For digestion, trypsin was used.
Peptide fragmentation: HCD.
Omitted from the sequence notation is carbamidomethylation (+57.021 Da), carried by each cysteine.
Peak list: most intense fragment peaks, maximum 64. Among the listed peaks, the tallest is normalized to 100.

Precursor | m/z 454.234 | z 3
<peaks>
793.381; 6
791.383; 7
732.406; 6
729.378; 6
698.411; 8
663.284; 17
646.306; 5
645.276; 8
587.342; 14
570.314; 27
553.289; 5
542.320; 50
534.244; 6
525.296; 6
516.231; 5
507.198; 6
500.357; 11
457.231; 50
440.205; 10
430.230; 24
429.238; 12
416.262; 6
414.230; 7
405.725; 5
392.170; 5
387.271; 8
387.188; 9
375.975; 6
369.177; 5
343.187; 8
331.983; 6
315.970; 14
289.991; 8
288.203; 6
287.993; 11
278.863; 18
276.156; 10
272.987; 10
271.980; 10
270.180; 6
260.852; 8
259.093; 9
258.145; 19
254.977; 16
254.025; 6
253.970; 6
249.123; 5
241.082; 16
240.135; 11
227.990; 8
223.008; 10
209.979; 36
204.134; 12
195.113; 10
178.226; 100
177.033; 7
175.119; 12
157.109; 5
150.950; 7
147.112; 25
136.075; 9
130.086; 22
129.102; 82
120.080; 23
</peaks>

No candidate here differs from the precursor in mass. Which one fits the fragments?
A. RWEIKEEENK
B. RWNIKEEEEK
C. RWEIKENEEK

B, i.e. RWNIKEEEEK. Series b and y, matched ions: 2 for A, 10 for B and 3 for C.

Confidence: high, 99%
Peak annotations:
129.102 → y1-H2O
130.086 → y1-NH3
147.112 → y1
258.145 → y2-H2O
276.156 → y2
343.187 → b2
387.188 → y3-H2O
414.230 → b6^2
429.238 → a3
440.205 → b3-NH3
457.231 → b3
516.231 → y4-H2O
534.244 → y4
542.320 → a4
553.289 → b4-NH3
570.314 → b4
645.276 → y5-H2O
663.284 → y5
698.411 → b5
791.383 → y6